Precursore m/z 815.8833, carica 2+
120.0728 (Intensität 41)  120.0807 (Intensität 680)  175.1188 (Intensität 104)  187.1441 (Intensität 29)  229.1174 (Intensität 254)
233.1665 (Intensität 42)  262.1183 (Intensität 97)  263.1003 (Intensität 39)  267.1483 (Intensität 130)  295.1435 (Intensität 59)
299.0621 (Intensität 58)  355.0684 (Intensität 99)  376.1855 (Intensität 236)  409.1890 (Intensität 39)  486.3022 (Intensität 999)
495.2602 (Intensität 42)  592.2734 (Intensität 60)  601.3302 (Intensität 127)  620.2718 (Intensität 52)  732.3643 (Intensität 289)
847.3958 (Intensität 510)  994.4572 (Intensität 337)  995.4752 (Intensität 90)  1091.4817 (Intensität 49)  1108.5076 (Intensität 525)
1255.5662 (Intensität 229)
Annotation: 175.12 [y1], 486.30 [y4], 601.33 [y5], 732.36 [y6], 847.40 [y7], 994.46 [y8], 1108.51 [y9], 1255.57 [y10], 229.12 [b2], 376.19 [b3], 1091.48 [y9-NH3], 620.27 [b5-NH3], 262.12 [internal FN], 263.10 [internal DF], 267.15 [internal FF-CO], 295.14 [internal FF], 409.19 [internal FFN], 120.08 [imm. F]
Call: LDFFNFDMDPTIR
Estimated confidence: 0.99
Close rivals: none close
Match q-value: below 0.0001
From protein: Uncharacterized protein (NEZAVI_LOCUS6817, A0A9P0H7F7)
Residues: 221-233
Organism: Nezara viridula
Order not fixed by the main ion series: L1-D2, P10-I12

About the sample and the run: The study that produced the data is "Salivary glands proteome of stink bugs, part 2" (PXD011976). Biological source: Nezara viridula. The protein sample was treated with trypsin for digestion. Measurements were performed with Q Exactive Plus as the instrument.